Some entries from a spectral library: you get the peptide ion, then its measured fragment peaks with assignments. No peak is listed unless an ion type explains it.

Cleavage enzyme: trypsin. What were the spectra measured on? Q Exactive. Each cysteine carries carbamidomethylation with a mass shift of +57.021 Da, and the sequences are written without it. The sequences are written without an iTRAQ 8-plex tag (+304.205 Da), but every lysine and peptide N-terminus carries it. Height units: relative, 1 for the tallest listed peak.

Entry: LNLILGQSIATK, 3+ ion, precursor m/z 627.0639
101.071[0.16] immonium Q;
255.108[0.12] int(GQS-H2O);
273.119[0.08] int(GQS);
305.209[0.24] tag ion;
418.293[0.37] b1;
451.313[0.97] y1;
532.333[0.64] b2;
552.361[0.42] y2;
617.421[0.15] a3;
623.397[0.50] y3;
645.418[1.00] b3;
736.476[0.09] y4;
758.500[0.71] b4;
871.586[0.25] b5;
928.603[0.14] b6;
1125.672[0.12] b8-H2O
How sure: secure

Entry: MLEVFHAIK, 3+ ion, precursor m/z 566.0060
102.055[0.05] immonium E;
104.053[0.06] immonium M;
110.071[1.00] immonium H;
181.107[0.04] int(HA-CO);
209.103[0.08] int(HA);
257.139[0.03] int(FH-CO);
285.134[0.07] int(FH);
305.210[0.09] tag ion;
386.747[0.07] y4^2;
408.252[0.04] a1;
436.248[0.18] b1;
451.314[0.28] y1;
521.336[0.03] a2;
531.287[0.08] b6^2;
549.333[0.11] b2;
564.397[0.18] y2;
635.434[0.17] y3;
650.377[0.04] a3;
678.374[0.34] b3;
772.489[0.05] y4;
777.441[0.24] b4;
896.513[0.02] a5;
924.511[0.18] b5
How sure: secure

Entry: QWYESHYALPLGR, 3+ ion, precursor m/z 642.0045
102.055[0.03] immonium E;
110.071[1.00] immonium H;
136.076[0.38] immonium Y;
159.092[0.15] immonium W;
175.119[0.14] y1;
197.103[0.08] int(SH-CO);
207.087[0.03] int(SH-H2O);
225.098[0.13] int(SH);
405.273[0.04] a1;
425.250[0.13] y4-NH3;
433.266[0.39] b1;
442.278[0.22] y4;
555.362[0.09] y5;
559.268[0.03] b6-H2O^2;
568.274[0.09] b6^2;
591.349[0.04] a2;
619.343[0.15] b2;
626.397[0.39] y6;
782.408[0.08] b3;
789.460[0.32] y7;
911.445[0.10] b4;
926.511[0.04] y8;
970.482[0.03] a5;
980.462[0.11] b5-H2O;
998.473[0.12] b5;
1013.541[0.09] y9;
1142.577[0.03] y10
How sure: secure